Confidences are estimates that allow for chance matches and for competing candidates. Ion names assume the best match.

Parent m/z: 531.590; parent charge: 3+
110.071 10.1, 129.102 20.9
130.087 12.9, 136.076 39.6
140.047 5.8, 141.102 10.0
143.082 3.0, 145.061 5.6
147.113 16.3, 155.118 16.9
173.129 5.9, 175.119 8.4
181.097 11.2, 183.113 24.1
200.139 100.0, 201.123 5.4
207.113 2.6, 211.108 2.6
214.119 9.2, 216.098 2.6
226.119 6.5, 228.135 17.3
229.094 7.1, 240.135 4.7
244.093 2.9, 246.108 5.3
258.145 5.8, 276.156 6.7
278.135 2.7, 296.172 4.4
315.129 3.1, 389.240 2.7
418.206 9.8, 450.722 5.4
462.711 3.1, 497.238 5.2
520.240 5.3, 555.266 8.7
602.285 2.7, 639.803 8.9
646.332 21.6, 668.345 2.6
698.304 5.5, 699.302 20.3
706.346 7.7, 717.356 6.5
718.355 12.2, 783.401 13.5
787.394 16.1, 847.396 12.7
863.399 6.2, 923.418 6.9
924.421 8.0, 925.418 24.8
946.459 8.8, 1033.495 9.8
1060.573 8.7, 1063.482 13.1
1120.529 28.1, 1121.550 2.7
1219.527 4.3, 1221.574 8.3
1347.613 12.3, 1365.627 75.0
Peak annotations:
147.113 → y1 +K
276.156 → y2 +E
389.240 → y3 +L
783.401 → y6 +HEQ
946.459 → y7 +Y
1033.495 → y8 +S
1120.529 → y9 +S
1221.574 → y10 +T
639.803 → y11++ +G
1365.627 → y12 +S
228.135 → b2 +NI
129.102 → y1-H2O
130.087 → y1-NH3
258.145 → y2-H2O
602.285 → y10-H2O++
1347.613 → y12-H2O
211.108 → b2-NH3
200.139 → a2
145.061 → internal SG
173.129 → internal IS-CO
183.113 → internal IS-H2O
201.123 → internal IS
246.108 → internal SGT
110.071 → immonium H
136.076 → immonium Y
Suggested sequence: NISGTSSYHEQLEK (high, 99%)
Chemical formula: C67H105N19O26
Calculated mass: 1591.7478 Da
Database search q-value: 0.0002
Organism: Nematostella vectensis
Precursor neutral mass: 1591.748 Da
Residues whose order the peaks leave open: N1-I2, H9-Q11

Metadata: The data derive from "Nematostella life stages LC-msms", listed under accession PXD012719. Organism(s): Nematostella vectensis. Enzymatic digestion was performed using trypsin. Instrument used: Q Exactive. Fragments with a clear isotope pattern were recalculated as singly charged ions.